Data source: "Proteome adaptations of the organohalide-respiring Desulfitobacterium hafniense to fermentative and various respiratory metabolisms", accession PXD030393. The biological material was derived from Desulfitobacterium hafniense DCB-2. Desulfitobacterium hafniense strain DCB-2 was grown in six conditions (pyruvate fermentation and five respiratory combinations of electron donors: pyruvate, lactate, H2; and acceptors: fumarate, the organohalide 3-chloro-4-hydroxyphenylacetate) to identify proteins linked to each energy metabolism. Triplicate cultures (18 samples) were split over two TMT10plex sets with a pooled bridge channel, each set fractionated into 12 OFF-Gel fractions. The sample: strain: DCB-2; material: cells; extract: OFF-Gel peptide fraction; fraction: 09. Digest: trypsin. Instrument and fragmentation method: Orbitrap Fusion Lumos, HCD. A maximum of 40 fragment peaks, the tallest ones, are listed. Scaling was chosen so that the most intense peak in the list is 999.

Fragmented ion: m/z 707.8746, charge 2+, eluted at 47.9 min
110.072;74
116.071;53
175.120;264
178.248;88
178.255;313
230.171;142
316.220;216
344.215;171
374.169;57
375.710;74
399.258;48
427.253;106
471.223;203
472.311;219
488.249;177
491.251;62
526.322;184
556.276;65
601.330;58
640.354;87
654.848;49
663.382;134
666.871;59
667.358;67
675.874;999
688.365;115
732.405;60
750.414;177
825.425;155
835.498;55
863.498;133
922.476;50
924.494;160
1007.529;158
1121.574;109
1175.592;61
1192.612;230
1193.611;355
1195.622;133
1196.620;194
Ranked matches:
1. (tmt)-NM(ox)VHSIPSER: 99%
PTMs: a TMT 6/10/11-plex tag on the N-terminus and oxidation on M2
Formula: C56[13C]4H100N17[15N]O19S
Precursor error: +7.7 ppm
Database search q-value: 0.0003
Protein's organism: Desulfitobacterium hafniense
Precursor neutral mass: 1413.735 Da
Peptide ends: one end was not made by the enzyme
Assignments: H immonium (110.072), y1 (175.120), whole tag (230.171), a1 (316.220), b1 (344.215), y3-NH3 (374.169), b2-CH4SO (427.253), y4-NH3 (471.223), y4 (488.249), b2 (491.251), b3-CH4SO (526.322), y5 (601.330), b4-CH4SO (663.382), p-CH4SO 2+ (675.874), y6 (688.365), b5-CH4SO (750.414), y7 (825.425), b6-CH4SO (863.498), y8 (924.494), b7-NH3 (1007.529)